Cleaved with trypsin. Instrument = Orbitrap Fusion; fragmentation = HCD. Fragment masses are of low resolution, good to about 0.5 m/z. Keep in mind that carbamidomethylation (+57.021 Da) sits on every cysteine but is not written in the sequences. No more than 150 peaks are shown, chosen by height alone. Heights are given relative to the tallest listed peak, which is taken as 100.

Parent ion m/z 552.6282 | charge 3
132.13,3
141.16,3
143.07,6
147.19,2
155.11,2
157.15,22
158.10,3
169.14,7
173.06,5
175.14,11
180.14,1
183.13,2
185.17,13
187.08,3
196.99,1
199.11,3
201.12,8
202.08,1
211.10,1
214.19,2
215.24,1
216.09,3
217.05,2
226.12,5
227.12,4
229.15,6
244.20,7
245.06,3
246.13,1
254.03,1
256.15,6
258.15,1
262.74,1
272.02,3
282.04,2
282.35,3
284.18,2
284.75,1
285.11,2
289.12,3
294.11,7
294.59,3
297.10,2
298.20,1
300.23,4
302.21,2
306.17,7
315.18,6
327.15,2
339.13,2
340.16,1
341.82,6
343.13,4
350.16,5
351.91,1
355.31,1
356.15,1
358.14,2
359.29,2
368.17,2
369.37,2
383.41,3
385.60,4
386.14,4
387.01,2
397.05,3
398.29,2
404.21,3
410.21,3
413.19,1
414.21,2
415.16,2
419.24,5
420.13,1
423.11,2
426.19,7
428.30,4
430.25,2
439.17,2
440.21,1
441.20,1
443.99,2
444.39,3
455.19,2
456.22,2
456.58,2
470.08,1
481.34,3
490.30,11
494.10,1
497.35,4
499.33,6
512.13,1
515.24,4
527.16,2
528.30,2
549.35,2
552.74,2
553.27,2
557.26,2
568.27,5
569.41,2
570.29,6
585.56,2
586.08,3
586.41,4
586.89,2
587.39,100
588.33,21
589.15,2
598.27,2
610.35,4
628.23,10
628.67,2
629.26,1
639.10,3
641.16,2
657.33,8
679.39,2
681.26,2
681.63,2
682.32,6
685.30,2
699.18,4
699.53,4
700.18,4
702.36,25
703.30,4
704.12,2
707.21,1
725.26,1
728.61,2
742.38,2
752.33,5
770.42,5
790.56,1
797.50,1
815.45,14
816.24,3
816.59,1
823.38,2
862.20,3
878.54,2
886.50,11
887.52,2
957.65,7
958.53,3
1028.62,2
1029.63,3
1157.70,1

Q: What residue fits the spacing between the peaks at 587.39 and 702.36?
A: For a gap of 114.97, the match is aspartate (D), with residue mass 115.03.

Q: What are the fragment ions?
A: y1 (175.14) | y2 (306.17) | y3 (419.24) | y4 (490.30) | y5 (587.39) | y6 (702.36) | y7 (815.45) | y8 (886.50) | y10 (1028.62) | b2 (185.17) | b3 (256.15) | b5 (428.30) | b6 (499.33) | b7 (628.23) | b9 (770.42) | b6-18 (481.34) | a2 or y1-18 (157.15) | y3 13C (420.13) | y5 13C (588.33) | y6 13C (703.30) | y8 13C (887.52)

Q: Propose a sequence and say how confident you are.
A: LAATAAEAAALDPALMR (99%)

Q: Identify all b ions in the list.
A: b2, b3, b5, b6, b7 and b9.

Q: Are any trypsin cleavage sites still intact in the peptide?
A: Zero.

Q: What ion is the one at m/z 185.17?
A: The annotation at m/z 185.17 is b2, which stands for the first 2 residues (LA), charge 1+.

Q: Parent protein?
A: Cytochrome b561 domain-containing protein (AB1Y20_017200, A0AB34IB31), residues 193 to 209.